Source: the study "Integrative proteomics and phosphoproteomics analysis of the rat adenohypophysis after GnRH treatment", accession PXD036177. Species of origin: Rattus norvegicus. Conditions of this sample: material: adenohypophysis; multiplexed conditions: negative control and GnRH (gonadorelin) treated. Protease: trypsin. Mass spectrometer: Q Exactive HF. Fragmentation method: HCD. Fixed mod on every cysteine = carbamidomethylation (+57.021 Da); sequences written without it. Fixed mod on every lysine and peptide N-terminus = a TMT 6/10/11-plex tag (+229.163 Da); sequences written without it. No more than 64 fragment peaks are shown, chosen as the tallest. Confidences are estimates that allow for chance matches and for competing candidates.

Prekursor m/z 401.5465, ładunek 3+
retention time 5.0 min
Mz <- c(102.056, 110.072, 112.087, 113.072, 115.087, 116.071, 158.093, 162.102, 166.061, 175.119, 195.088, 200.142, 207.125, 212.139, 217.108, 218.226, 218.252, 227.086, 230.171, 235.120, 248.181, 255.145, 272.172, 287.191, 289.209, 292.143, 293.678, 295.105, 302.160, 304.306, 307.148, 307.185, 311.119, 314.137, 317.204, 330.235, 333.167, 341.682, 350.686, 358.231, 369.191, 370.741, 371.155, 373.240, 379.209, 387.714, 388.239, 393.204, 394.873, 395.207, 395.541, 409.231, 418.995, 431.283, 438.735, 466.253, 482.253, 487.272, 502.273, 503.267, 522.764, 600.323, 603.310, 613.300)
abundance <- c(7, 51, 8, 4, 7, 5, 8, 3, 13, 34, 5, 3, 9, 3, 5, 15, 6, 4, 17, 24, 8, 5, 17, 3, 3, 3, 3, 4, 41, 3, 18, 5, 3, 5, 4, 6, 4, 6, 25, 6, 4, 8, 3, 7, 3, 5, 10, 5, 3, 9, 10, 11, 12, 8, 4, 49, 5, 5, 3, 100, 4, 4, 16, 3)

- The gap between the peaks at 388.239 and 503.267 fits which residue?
  Observed 115.028, residue mass 115.027, matched to aspartate (D).

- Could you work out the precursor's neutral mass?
  1201.618 Da, which is the difference m/z − 1.00728 multiplied by 3.

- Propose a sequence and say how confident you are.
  {"SADPHGHPR": 0.99}

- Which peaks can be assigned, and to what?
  {"503.27": "b3", "110.07": "immonium H", "466.25": "y4", "302.16": "y5 2+", "175.12": "y1", "350.69": "y6 2+", "235.12": "int. PH", "230.17": "whole tag", "272.17": "y2", "603.31": "y5", "409.23": "y3", "388.24": "b2", "395.54": "prec-H2O 3+", "207.13": "int. PH-CO", "158.09": "y1-NH3", "112.09": "immonium R-NH3", "255.15": "y2-NH3", "195.09": "int. HG", "600.32": "b4", "369.19": "b5 2+", "317.20": "b1", "289.21": "a1", "292.14": "int. PHG"}

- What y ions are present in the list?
  y1, y2, y3, y4, y5 and y6.

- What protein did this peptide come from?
  Bone morphogenetic protein 15 (Bmp15, E9PTU9), residues 75 to 83.

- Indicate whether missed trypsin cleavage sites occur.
  None were missed.